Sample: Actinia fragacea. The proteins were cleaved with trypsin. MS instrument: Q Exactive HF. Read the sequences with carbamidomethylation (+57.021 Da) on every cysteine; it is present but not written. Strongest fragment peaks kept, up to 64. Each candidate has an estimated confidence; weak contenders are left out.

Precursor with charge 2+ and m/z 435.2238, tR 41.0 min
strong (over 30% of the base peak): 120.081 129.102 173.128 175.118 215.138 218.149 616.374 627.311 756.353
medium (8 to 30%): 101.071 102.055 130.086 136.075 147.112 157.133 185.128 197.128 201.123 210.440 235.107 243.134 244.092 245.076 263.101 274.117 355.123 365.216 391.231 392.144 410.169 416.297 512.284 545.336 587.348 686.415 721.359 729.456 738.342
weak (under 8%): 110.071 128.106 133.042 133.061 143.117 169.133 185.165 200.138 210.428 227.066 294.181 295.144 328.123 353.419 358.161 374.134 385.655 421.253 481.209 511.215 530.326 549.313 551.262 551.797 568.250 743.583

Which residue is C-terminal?
K (lysine).

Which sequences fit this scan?
LEDFFAK - 0.99

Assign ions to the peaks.
102.06 (Imm-E) | 120.08 (Imm-F) | 129.10 (y1-H2O) | 130.09 (y1-NH3) | 147.11 (y1) | 200.14 (y2-H2O) | 201.12 (y2-NH3) | 215.14 (a2) | 218.15 (y2) | 243.13 (b2) | 358.16 (b3) | 365.22 (y3) | 374.13 (int EDF-H2O) | 392.14 (int EDF) | 410.17 (int DFF) | 481.21 (int DFFA) | 512.28 (y4) | 627.31 (y5) | 738.34 (y6-H2O) | 756.35 (y6)

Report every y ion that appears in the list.
y1, y2, y3, y4, y5 and y6.

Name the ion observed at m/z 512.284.
At m/z 512.284 the ion is y4, which denotes the last 4 residues (FFAK), charge 1+.